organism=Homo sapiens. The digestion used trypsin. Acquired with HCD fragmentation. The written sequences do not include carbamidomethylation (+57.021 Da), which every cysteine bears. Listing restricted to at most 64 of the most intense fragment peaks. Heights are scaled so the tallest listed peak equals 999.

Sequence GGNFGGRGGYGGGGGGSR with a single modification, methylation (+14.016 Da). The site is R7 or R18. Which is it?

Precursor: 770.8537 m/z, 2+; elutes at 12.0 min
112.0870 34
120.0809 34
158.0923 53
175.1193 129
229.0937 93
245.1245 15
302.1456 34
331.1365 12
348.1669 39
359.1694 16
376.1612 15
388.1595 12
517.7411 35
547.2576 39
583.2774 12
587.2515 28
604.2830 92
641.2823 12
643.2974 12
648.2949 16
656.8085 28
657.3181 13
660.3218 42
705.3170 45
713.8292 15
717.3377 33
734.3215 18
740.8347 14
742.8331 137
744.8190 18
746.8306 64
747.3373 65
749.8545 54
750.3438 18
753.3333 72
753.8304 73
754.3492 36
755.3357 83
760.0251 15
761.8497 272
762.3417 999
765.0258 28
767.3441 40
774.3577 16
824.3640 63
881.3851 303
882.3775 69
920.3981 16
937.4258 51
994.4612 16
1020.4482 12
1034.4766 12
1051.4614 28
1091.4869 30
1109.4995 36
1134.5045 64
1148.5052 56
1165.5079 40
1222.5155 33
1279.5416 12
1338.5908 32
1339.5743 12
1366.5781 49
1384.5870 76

The site is R7: GGNFGGR[+14.0157]GGYGGGGGGSR. Placement on R7 fits y(1) at 175.1193, y(8) at 604.2830 and y(11) at 881.3851; placement on R18 does not.

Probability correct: 0.99
Identified fragments: 175.12 = y(1) | 547.26 = y(7) | 604.28 = y(8) | 767.34 = y(9) | 824.36 = y(10) | 881.39 = y(11) | 583.28 = y(14)++ | 656.81 = y(15)++ | 713.83 = y(16)++ | 229.09 = b(3) | 376.16 = b(4) | 660.32 = b(7) | 717.34 = b(8) | 774.36 = b(9) | 937.43 = b(10) | 994.46 = b(11) | 1051.46 = b(12) | 1165.51 = b(14) | 1222.52 = b(15) | 1279.54 = b(16) | 1366.58 = b(17) | 158.09 = y(1)-NH3 | 245.12 = y(2)-NH3 | 302.15 = y(3)-NH3 | 359.17 = y(4)-NH3 | 587.25 = y(8)-NH3 | 1034.48 = y(12)-NH3 | 517.74 = y(12)-NH3++ | 648.29 = y(15)-NH3++ | 705.32 = y(16)-NH3++ | 643.30 = b(7)-NH3 | 920.40 = b(10)-NH3 | 1148.51 = b(14)-NH3 | 348.17 = a(4) | 1338.59 = a(17) | 761.85 = p-H2O++ | 762.34 = p-NH3++ | 112.09 = imm(R-NH3) | 120.08 = imm(F)